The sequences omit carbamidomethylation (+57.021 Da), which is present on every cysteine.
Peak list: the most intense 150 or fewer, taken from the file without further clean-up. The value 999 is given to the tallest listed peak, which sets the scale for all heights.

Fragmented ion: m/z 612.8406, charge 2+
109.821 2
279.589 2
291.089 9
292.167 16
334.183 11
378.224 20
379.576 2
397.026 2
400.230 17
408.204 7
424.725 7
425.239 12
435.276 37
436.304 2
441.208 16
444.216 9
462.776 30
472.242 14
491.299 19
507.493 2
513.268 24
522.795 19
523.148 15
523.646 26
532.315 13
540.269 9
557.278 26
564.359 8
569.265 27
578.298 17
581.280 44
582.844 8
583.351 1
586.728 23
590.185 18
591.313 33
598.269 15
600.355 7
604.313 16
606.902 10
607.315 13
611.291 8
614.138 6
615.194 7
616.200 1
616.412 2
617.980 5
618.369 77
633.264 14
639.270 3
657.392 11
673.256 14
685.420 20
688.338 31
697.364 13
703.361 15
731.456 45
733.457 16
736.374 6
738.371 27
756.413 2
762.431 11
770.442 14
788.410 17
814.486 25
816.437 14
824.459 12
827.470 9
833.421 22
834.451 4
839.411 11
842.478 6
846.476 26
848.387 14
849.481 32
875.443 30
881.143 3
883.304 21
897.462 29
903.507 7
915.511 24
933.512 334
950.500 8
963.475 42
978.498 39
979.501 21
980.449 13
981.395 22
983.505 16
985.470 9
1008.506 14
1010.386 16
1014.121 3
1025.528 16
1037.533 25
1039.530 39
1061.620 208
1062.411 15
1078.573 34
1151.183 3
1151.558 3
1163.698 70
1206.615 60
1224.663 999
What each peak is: b2 (292.167); b7(2+) (424.725); SDIQ internal (444.216); y9-NH3(2+) (522.795); b5 (607.315); y5 (618.369); y6 (731.456); y7 (846.476); y8-H2O (915.511); y8 (933.512); y9 (1061.620); b9 (1078.573)
Candidates:
* YKSDIQLMVK - 99%
Modifications: none
Formula: C55H93N13O16S
Monoisotopic mass: 1223.6584 Da
Mass error: +6.7 ppm
Share of listed intensity explained: 25%
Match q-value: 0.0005
Neutral mass: 1223.667 Da

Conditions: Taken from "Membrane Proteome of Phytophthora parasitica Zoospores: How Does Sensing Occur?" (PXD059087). Material from Phytophthora nicotianae was analysed. Experimental condition: material: zoospore flagella membrane fraction; time: zoospore stage; medium: V8 liquid medium, then 2% water agar for 7 days, zoospores released in water; extract: membrane-enriched (Mem-PER), SDS-PAGE gel band in-gel tryptic digest. Digestion: trypsin. For these measurements the instrument was timsTOF Pro.